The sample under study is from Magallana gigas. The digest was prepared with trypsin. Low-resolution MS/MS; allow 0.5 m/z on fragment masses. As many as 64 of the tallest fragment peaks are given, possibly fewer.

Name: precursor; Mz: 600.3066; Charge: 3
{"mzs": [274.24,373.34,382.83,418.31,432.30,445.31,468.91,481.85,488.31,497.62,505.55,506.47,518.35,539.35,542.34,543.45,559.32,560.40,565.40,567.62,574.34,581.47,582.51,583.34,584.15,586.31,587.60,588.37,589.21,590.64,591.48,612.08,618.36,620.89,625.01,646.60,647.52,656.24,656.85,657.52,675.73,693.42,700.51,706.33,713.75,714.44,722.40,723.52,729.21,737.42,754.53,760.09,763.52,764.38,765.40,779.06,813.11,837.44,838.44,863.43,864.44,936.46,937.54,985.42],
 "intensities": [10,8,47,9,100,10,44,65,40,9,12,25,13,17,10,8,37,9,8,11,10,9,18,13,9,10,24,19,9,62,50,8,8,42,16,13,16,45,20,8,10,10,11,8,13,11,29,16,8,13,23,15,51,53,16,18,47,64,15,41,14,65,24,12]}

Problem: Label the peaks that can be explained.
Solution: 274.24 (y2+), 373.34 (y3+), 382.83 (b7++), 432.30 (b8++ or b4-H2O+), 468.91 (y8++), 481.85 (b9++), 488.31 (y4+), 518.35 (y9++), 539.35 (b10++), 542.34 (y5-NH3+), 559.32 (y5+), 560.40 (y5+ 13C), 620.89 (b11++), 647.52 (b12-H2O++), 656.24 (b12++), 693.42 (b6+), 713.75 (b13++), 722.40 (y6+), 723.52 (y6+ 13C), 754.53 (b14-H2O++), 763.52 (b14++), 764.38 (b7+), 765.40 (b7+ 13C), 813.11 (b15++), 837.44 (y7+), 838.44 (y7+ 13C), 863.43 (b8+), 864.44 (b8+ 13C), 936.46 (y8+), 937.54 (y8+ 13C)

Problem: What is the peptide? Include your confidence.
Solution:
  HQALENAVVDYADVVR 0.99

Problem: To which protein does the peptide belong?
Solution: Spectrin beta chain (CGI_10013845, K1QFR9), residues 1630 to 1645.